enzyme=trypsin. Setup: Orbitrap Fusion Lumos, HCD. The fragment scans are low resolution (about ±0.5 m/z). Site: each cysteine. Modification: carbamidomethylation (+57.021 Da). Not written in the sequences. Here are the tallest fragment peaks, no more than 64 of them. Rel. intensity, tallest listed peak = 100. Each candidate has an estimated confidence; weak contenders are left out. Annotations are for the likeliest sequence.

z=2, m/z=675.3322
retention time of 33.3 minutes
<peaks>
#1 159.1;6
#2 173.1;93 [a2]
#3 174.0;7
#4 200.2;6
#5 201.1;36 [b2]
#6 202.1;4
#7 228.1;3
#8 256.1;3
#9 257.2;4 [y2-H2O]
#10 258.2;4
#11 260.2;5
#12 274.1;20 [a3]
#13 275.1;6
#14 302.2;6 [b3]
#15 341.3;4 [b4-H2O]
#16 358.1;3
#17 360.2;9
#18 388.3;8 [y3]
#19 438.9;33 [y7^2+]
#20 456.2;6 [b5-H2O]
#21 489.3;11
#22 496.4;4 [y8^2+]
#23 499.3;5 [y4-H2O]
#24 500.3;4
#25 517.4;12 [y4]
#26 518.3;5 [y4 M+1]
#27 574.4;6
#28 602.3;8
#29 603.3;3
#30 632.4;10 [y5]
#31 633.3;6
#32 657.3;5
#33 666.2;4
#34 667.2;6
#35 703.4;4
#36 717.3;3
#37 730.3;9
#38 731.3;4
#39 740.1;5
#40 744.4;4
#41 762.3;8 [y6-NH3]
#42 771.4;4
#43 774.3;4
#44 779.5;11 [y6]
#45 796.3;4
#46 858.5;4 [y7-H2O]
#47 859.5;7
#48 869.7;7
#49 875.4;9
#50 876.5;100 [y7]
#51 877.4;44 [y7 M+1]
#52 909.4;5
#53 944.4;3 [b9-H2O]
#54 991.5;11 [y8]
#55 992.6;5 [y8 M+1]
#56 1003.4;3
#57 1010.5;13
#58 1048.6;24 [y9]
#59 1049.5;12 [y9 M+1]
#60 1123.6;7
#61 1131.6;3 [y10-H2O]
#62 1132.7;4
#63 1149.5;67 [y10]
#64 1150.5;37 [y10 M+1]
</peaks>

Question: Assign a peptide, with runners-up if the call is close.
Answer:
1) TVTGDPFDELQK, probability 0.99

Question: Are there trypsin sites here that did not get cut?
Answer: Zero.

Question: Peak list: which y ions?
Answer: y3, y4, y5, y6, y7, y8, y9 and y10.

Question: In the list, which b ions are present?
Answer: b2 and b3.

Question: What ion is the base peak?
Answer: The peak at m/z 876.5 is y7: the last 7 residues (PFDELQK), charge 1+.